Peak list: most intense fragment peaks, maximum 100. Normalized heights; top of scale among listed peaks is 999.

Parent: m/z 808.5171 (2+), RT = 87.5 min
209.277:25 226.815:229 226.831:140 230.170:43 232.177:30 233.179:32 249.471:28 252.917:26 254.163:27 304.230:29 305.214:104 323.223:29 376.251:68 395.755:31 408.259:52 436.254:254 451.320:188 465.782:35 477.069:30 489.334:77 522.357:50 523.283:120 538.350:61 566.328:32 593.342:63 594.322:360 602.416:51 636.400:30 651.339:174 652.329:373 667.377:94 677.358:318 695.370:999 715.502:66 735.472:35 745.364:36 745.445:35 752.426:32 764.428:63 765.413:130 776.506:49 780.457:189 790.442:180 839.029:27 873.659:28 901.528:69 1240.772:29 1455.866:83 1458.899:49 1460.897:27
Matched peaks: [(451.32, "y1"), (538.35, "y2"), (901.53, "y5"), (1240.77, "y8"), (376.25, "b1"), (489.33, "b2"), (602.42, "b3"), (715.50, "b4"), (305.21, "whole tag")]
Leading candidate: (+304.21)-ALLISYLSK(+304.21) (0.90)
Mods: a TMTpro tag on the N-terminus and a TMTpro tag on K9; Calculated mass: 1615.0206 Da; Bonds covered: 6 of 8; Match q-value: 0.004; Organism: Bdellovibrio bacteriovorus; Residues the ladder does not order: S5-L7

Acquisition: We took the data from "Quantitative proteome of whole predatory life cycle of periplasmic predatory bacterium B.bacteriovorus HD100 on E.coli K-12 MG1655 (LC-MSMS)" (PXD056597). Origin (species): Bdellovibrio bacteriovorus HD100. Conditions of this sample: strain: HD100 and K-12 MG1655; material: cell pellet; genotype: wild type; medium: Ca/HEPES buffer. Enzyme used for proteolysis: trypsin. Note that the instrument was Orbitrap Fusion Lumos.